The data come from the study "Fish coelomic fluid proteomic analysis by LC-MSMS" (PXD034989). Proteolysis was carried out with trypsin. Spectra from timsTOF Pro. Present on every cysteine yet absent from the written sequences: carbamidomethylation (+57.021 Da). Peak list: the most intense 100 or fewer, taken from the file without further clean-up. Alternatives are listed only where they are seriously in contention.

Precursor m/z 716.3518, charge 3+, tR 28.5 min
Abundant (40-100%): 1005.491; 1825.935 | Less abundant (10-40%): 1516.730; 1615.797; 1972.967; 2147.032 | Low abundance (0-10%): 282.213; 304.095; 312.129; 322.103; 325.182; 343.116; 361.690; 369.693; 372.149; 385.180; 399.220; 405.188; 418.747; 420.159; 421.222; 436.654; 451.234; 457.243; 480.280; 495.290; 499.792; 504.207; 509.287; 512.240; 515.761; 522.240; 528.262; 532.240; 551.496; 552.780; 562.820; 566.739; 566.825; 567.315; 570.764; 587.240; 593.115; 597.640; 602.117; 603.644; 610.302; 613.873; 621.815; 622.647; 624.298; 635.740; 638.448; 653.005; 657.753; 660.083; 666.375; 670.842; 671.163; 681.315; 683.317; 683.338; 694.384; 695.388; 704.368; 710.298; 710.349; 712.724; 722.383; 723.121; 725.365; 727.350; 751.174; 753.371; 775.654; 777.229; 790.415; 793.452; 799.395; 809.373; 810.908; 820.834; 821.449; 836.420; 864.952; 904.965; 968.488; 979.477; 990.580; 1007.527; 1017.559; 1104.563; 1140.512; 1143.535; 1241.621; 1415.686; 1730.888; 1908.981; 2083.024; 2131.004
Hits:
* SSM[Oxidation]PLVTSSHVPVQGSSSSTR (99%)
Modified residues: oxidation on M3
Formula: C87H147N27O34S
Theoretical neutral mass: 2146.0324 Da
Precursor mass error: +0.5 ppm
Precursor neutral mass: 2146.034 Da
Interpreted peaks: [(1825.935, "y18"), (1005.491, "y10"), (1516.730, "y15"), (1972.967, "y19"), (1615.797, "y16"), (2147.032, "prec"), (681.315, "y7"), (1415.686, "y14"), (710.349, "prec-H2O+++"), (809.373, "y8"), (532.240, "b5"), (1908.981, "y19-CH4SO"), (979.477, "b10-CH4SO"), (304.095, "b3-H2O"), (864.952, "y17++"), (1104.563, "y11"), (522.240, "b10++"), (904.965, "y18-NH3++"), (322.103, "b3"), (1241.621, "y12"), (312.129, "int SSH"), (421.222, "int SHVP"), (753.371, "b15-H2O++"), (457.243, "int M[Oxidation]PLV"), (552.780, "y11++"), (567.315, "b6-CH4SO"), (405.188, "y8++"), (799.395, "y16-H2O++"), (624.298, "y6")]